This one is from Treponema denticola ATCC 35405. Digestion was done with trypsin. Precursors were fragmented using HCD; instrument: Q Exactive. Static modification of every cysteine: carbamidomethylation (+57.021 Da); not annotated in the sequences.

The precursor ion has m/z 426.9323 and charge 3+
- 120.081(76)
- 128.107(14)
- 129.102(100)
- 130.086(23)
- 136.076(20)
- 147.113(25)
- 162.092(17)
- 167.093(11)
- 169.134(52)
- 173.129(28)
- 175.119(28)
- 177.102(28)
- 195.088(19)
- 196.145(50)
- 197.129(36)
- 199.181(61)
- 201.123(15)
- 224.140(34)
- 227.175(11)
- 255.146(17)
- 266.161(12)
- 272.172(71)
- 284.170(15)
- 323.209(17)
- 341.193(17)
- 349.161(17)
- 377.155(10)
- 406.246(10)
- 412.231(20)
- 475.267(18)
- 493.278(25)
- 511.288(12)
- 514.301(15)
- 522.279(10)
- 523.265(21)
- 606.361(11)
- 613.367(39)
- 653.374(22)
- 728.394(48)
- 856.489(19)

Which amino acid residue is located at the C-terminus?
R, arginine.

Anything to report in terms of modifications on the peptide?
No, none to report.

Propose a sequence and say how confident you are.
IIPVKDVLEPR - almost certain

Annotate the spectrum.
y2 = 272.172, a2 = 199.181, y6 = 728.394, y5 = 613.367, y1 = 175.119, y7 = 856.489, y2-17 = 255.146, y4 = 514.301, b2 = 227.175

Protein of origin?
Glycine reductase complex proprotein GrdE2 (grdE-2, Q73KU7), residues 59 to 69.

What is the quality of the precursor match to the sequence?
The theoretical m/z is 426.9309, which gives an error of +3.4 ppm.

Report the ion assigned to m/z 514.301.
m/z: 514.301 | Ion: y4 | Description: the last 4 residues (LEPR), charge 1+

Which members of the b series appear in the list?
b2.